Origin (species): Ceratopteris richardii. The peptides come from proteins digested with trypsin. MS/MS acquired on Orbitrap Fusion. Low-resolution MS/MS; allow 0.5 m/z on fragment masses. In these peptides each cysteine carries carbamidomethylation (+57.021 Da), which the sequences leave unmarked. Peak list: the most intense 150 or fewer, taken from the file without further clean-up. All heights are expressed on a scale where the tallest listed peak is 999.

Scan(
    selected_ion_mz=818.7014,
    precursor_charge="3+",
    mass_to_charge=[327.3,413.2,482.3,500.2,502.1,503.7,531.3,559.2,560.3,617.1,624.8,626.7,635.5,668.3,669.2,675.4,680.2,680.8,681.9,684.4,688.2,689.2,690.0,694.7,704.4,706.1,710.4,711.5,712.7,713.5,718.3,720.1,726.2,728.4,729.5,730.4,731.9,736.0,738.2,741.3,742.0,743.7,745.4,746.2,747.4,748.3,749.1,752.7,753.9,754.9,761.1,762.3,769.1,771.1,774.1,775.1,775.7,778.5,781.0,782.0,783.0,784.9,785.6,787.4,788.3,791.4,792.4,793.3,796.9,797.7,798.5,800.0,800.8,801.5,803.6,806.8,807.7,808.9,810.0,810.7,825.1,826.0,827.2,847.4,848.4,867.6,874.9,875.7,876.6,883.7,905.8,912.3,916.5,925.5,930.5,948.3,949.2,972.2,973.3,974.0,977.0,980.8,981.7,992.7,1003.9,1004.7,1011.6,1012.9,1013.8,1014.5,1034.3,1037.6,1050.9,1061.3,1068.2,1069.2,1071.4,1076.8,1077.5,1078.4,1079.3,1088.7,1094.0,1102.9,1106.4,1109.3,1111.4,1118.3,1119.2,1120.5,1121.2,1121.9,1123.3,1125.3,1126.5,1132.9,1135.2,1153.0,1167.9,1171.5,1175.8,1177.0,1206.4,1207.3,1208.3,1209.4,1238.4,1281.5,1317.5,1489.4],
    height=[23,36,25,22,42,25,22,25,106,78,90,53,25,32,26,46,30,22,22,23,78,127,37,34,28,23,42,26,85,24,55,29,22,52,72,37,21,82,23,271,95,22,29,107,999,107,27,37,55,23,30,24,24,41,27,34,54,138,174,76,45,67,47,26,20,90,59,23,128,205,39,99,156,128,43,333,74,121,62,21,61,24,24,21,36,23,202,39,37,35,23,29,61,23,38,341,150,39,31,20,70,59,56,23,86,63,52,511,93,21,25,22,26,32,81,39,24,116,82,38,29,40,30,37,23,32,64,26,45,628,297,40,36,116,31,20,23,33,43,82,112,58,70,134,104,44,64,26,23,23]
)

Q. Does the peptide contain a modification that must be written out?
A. Yes. Reportable: oxidation on M6.

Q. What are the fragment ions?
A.
y11^2	560.3
y12^2 +E	624.8
y14^2 +IE	746.2
y17^2 +M(ox)EE	948.3
y20^2 +SQE	1120.5
y20^3	747.4
y21^2 +T	1171.5
b5	559.2
b12^2	742.0
y15-18^2	801.5
y19-18^2	1068.2
b13-18^2	806.8
y13^2 or b6-17	689.2
y16^2 or b14-18^2	874.9
y18^2 or b17^2	1012.9

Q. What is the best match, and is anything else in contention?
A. LTSQEM(ox)EEIEEFFHADAAAGGR [almost certain]

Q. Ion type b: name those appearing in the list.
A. b5 and b12.